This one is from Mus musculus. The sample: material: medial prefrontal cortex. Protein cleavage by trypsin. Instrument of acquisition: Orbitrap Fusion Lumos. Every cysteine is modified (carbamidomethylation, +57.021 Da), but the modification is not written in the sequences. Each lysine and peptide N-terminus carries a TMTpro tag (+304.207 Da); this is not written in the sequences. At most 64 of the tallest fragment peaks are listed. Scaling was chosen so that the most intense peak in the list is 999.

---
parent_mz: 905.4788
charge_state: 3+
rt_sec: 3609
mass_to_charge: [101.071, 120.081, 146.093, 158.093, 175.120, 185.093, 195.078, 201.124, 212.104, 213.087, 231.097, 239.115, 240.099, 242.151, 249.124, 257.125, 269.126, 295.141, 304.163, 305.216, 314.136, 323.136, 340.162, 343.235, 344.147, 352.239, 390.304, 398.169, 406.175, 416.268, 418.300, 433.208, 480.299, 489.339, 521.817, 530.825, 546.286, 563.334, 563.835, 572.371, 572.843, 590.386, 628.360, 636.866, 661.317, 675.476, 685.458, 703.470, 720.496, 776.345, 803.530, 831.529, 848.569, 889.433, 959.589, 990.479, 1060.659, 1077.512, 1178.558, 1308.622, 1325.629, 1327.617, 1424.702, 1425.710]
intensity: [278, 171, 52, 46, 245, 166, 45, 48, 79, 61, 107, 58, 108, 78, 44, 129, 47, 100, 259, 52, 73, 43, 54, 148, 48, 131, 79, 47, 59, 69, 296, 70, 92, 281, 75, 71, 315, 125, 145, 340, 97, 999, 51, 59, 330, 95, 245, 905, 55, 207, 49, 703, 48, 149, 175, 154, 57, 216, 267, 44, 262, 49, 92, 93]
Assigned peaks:
y1 +R: 175.120
y2 +E: 304.163
y3 +E: 433.208
y4 +L: 546.286
y5 +D: 661.317
y6 +D: 776.345
y7 +L: 889.433
y8 +T: 990.479
y9 +S: 1077.512
y10 +T: 1178.558
y11 +F: 1325.629
y12 +V: 1424.702
b1 +I: 418.300
b2 +A: 489.339
b3 +T: 590.386
b4 +I: 703.470
b5 +Q: 831.529
b6 +Q: 959.589
y1-17: 158.093
b3-18: 572.371
b4-18: 685.458
a1: 390.304
a4: 675.476
a5: 803.530
internal TE-18: 213.087
internal TE: 231.097
internal IQ: 242.151
internal FT: 249.124
internal QQ: 257.125
internal LDD: 344.147
imm. Q: 101.071
imm. F: 120.081
tag ion: 305.216
y12 M+1: 1425.710
Proposed sequence: IATIQQTTEVFTSTLDDLEER
Conf.: almost certain, 99%
Mods: only the fixed ones; Molecular formula: C111[13C]7H193N27[15N]2O43; Monoisotopic mass: 2713.3983 Da; Precursor mass error: +6.0 ppm; Precursor neutral mass: 2713.415 Da